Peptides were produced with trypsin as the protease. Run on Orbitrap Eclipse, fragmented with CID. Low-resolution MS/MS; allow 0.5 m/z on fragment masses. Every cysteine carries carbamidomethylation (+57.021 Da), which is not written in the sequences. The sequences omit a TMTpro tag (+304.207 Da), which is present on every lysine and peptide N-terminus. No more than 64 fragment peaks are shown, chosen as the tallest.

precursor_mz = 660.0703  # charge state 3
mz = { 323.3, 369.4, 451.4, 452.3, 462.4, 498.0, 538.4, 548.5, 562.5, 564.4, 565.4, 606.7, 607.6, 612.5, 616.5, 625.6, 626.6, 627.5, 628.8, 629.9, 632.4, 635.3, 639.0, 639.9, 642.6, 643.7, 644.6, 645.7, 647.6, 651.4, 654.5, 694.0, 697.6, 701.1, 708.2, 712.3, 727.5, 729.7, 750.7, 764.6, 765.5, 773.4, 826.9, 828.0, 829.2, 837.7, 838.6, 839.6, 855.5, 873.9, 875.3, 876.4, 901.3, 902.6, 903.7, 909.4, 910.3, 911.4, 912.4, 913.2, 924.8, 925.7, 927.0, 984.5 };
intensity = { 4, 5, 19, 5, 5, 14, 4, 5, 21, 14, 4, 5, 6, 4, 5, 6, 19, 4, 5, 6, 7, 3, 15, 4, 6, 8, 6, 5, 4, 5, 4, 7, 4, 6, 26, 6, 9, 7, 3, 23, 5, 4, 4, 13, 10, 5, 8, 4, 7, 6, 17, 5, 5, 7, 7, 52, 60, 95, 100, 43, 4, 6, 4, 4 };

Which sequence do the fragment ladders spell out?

Converting the precursor at m/z 660.0703 (3+) to neutral mass gives 1977.189 Da.

Series: y; read from: C-terminus; start: water plus a proton (19.018):
y1 451.4: +432.4 = K(+304.21)
y2 564.4: +113.0 = L/I
y3 727.5: +163.1 = Y
y4 855.5: +128.0 = Q
y5 984.5: +129.0 = E
From the final y ion to the full peptide (MH+): 993.7 = an unread stretch

Reading, N- to C-terminus: <993.7>EQYLK (unresolved stretches are given as masses). I and L are not distinguished.

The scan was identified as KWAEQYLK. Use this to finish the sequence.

- (+304.21)-K(+304.21)WA: calculated 993.626, observed 993.7
The whole peptide comes to 1977.187 Da, against 1977.189 measured.

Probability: 99%
Interpreted peaks: 451.4 = y1, 564.4 = y2, 727.5 = y3, 855.5 = y4, 984.5 = y5, 498.0 = b3++, 562.5 = b4++, 626.6 = b5++, 708.2 = b6++, 764.6 = b7++, 452.3 = y1 13C, 565.4 = y2 13C